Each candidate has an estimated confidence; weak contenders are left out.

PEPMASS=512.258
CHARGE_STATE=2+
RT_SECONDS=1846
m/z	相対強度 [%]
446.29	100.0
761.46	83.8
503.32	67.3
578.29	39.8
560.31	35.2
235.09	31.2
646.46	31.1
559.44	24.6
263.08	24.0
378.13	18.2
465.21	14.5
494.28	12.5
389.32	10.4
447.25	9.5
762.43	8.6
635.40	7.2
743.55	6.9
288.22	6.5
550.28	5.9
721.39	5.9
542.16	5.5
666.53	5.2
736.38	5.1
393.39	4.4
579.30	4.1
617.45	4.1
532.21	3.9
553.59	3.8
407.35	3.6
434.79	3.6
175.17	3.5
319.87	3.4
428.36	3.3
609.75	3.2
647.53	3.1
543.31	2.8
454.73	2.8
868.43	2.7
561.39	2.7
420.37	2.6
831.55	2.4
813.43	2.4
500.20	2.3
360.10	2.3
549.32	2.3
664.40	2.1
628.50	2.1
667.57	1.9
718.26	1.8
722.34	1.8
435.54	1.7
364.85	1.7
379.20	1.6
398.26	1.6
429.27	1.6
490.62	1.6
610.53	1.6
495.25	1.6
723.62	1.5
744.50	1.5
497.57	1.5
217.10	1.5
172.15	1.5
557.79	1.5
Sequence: DFDSLGTLR - high, 99%
Elemental formula: C44H70N12O16 | Calculated monoisotopic mass: 1022.5033 Da | Intensity explained: 82% | Bond coverage: 7 of 8 | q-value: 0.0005 | Protein match: DNA topoisomerase 1 (topA, P9WG49) | Position in protein: 256-264 | Taxon: Mycobacterium tuberculosis | Neutral mass: 1022.501 Da | Residues whose order the peaks leave open: D1-F2
Fragment ions:
y1	175.17
a2	235.09
b2	263.08
y2	288.22
b3-H2O	360.10
b3	378.13
b3 M+1	379.20
y3	389.32
y4-H2O	428.36
y4	446.29
b4	465.21
prec-H2O++	503.32
a5	550.28
y5	559.44
b5-H2O	560.31
b5-H2O M+1	561.39
b5	578.29
b5 M+1	579.30
y6-H2O	628.50
b6	635.40
y6	646.46
y6 M+1	647.53
b7	736.38
y7-H2O	743.55
y7	761.46
y7 M+1	762.43

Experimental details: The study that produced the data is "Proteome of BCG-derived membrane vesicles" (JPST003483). Taxon: Mycobacterium tuberculosis variant bovis BCG. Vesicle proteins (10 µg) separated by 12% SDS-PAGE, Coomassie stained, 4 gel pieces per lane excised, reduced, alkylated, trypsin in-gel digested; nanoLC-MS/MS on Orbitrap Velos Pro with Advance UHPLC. Enzyme: trypsin. Instrument used: LTQ Orbitrap Velos Pro. Fragments were measured at unit resolution, so match them within 0.5 m/z.